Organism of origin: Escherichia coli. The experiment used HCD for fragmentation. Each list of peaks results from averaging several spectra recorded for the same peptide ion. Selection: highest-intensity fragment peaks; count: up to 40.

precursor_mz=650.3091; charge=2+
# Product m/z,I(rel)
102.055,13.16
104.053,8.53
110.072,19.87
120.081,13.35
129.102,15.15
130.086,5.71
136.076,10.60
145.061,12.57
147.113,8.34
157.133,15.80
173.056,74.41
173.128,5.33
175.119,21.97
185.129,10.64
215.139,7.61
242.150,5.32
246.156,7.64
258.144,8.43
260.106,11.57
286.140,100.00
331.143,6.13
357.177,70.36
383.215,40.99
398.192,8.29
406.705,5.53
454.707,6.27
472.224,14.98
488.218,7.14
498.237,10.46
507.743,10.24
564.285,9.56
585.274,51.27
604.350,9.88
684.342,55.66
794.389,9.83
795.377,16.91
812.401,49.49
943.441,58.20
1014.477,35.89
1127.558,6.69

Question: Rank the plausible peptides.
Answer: [Carbamyl]-ELAMQVSDHAR (almost certain)

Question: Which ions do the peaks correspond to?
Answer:
ion	m/z
imm E	102.055
imm M	104.053
imm H	110.072
a1	145.061
int. LA-CO	157.133
b1	173.056
y1	175.119
int. LA	185.129
y2	246.156
a2	258.144
int. MQ	260.106
b2	286.140
int. AMQ	331.143
b3	357.177
y3	383.215
y7-NH3++	398.192
y7++	406.705
y8++	472.224
b4	488.218
y4	498.237
y9++	507.743
y10++	564.285
y5	585.274
y6	684.342
y7-H2O	794.389
y7-NH3	795.377
y7	812.401
y8	943.441
y9	1014.477
y10	1127.558